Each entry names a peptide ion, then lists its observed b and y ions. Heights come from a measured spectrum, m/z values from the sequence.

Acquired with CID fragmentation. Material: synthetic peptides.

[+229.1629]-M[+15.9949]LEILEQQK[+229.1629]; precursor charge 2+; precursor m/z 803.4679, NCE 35
376.276/50 y1+
619.332/50 b3+
632.393/100 y3+
761.435/100 y4+
874.520/100 y5+
974.543/50 b6+
987.604/100 y6+
1229.730/50 y8+

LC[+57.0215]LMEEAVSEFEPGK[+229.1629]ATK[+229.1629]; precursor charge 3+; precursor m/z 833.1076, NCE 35
376.276/46 y1+
477.323/77 y2+
530.350/100 y6++
548.361/15 y3+
594.871/23 y7++
668.405/31 y8++
732.927/54 y9++
776.332/85 b6+
861.496/15 y12++
926.017/8 y13++
946.437/15 b8+
975.481/15 b15++
990.538/15 y14++
1011.000/31 b16++
1061.524/15 b17++
1112.600/15 y16++
1162.512/8 b10+
1438.623/15 b12+

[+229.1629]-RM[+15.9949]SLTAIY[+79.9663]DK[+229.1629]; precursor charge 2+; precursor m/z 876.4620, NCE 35
376.276/100 y1+
386.271/7 b1+
459.730/1 y5++
491.303/7 y2+
533.307/2 b2+
620.339/3 b3+
688.828/7 b9++
733.423/11 b4+
734.332/18 y3+
834.471/21 b5+
847.416/16 y4+
905.508/7 b6+
918.453/13 y5+
1018.592/12 b7+
1019.501/21 y6+
1132.585/5 y7+
1219.617/9 y8+
1261.621/4 b8+
1366.653/7 y9+
1376.648/74 b9+

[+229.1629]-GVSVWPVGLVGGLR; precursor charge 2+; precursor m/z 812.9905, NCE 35
287.192/12 b1+
345.224/1 y3+
385.748/4 y8++
386.260/22 b2+
402.246/6 y4+
473.292/38 b3+
501.314/6 y5+
527.314/2 y10++
572.361/60 b4+
614.398/3 y6+
620.364/2 y12++
669.898/5 y13++
671.420/14 y7+
758.440/73 b5+
770.488/10 y8+
855.493/4 b6+
867.541/100 y9+
954.561/13 b7+
1011.582/10 b8+
1053.620/73 y10+
1124.667/12 b9+
1152.689/16 y11+
1223.735/10 b10+
1239.721/38 y12+
1280.756/3 b11+
1337.778/4 b12+
1338.789/10 y13+
1450.862/9 b13+

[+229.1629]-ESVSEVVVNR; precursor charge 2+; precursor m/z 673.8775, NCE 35
289.162/4 y2+
293.687/7 y5++
358.208/21 y6++
359.213/39 b1+
388.230/12 y3+
401.725/4 y7++
446.245/27 b2+
487.299/19 y4+
494.775/1 y9++
545.313/42 b3+
586.367/70 y5+
632.345/27 b4+
715.410/7 y6+
761.388/100 b5+
802.442/34 y7+
860.456/76 b6+
901.510/24 y8+
959.525/69 b7+
988.542/60 y9+
1058.593/40 b8+
1172.636/48 b9+

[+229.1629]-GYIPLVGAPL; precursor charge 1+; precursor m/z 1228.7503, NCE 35
450.255/9 b2+
563.339/57 b3+
660.392/4 b4+
666.419/17 y7+
773.476/37 b5+
779.503/2 y8+
872.544/71 b6+
929.566/48 b7+
1000.603/100 b8+
1097.656/3 b9+

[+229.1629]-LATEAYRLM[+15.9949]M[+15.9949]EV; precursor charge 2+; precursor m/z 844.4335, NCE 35
343.254/53 b1+
394.164/8 y3+
414.291/36 b2+
487.228/8 y7++
515.339/25 b3+
517.795/23 b7++
541.200/5 y4+
574.337/12 b8++
587.268/2 y9++
637.791/1 y10++
644.382/78 b4+
647.855/20 b9++
654.284/10 y5+
673.310/2 y11++
715.419/44 b5+
721.373/56 b10++
785.894/100 b11++
810.385/14 y6+
878.482/33 b6+
973.448/12 y7+
1034.583/22 b7+
1044.485/36 y8+
1147.667/19 b8+
1173.528/11 y9+
1274.576/27 y10+
1294.703/10 b9+
1345.613/35 y11+
1441.738/1 b10+

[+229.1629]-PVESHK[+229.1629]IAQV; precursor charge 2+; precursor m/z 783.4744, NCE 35
426.291/7 b2+
555.334/30 b3+
568.845/52 b6++
570.832/1 y8++
625.387/59 b7++
642.366/8 b4+
660.906/66 b8++
724.935/100 b9++
787.524/2 y5+
924.583/8 y6+
1011.615/19 y7+
1140.657/8 y8+
1239.726/2 y9+
1249.767/1 b7+
1320.804/2 b8+

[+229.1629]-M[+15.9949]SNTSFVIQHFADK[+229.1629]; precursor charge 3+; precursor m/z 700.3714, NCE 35
376.276/13 y1+
377.206/3 b1+
423.737/8 y5++
487.766/1 y6++
491.303/5 y2+
544.309/4 y7++
562.340/16 y3+
578.281/4 b3+
593.843/3 y8++
667.377/34 y9++
679.328/100 b4+
709.408/14 y4+
710.893/5 y10++
761.417/4 y11++
766.360/2 b5+
769.387/10 b11++
804.906/5 b12++
818.438/2 y12++
846.467/11 y5+
861.954/2 y13++
862.419/9 b13++
913.429/6 b6+
974.526/3 y6+
1012.497/5 b7+
1087.610/2 y7+
1125.581/3 b8+
1253.640/5 b9+